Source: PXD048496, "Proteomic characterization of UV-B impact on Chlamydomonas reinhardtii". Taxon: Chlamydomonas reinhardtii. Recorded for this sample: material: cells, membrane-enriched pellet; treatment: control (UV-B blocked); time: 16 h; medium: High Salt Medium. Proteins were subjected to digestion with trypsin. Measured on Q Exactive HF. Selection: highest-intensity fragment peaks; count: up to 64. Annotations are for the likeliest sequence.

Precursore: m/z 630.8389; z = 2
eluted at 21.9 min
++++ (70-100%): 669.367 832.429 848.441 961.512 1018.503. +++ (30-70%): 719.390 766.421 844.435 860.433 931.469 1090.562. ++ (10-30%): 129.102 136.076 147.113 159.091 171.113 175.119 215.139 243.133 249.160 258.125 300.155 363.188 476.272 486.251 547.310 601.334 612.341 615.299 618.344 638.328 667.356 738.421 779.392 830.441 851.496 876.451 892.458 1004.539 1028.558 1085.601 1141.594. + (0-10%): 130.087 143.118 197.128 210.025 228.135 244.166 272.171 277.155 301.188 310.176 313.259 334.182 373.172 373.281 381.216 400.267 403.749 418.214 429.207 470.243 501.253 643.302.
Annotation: 147.113 y1 +K | 363.188 y3 +SE | 476.272 y4 +L | 547.310 y5 +A | 618.344 y6 +A | 719.390 y7 +T | 848.441 y8 +E | 961.512 y9 +L | 1090.562 y10 +E | 171.113 b2 +VA | 300.155 b3 +E | 129.102 y1-H2O | 130.087 y1-NH3 | 143.118 a2 | 373.172 int. ETAA
Assignment: VAELETAALSEK, 0.99
Modified residues: none
Molecular formula: C54H93N13O21
Calculated monoisotopic mass: 1259.6609 Da
Error: +1.9 ppm
Intensity explained: 33%
Bond coverage: 9 of 11
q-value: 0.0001
Protein's organism: Chlamydomonas reinhardtii
Neutral mass: 1259.663 Da
Stretches of unproven order: V1-A2, S10-E11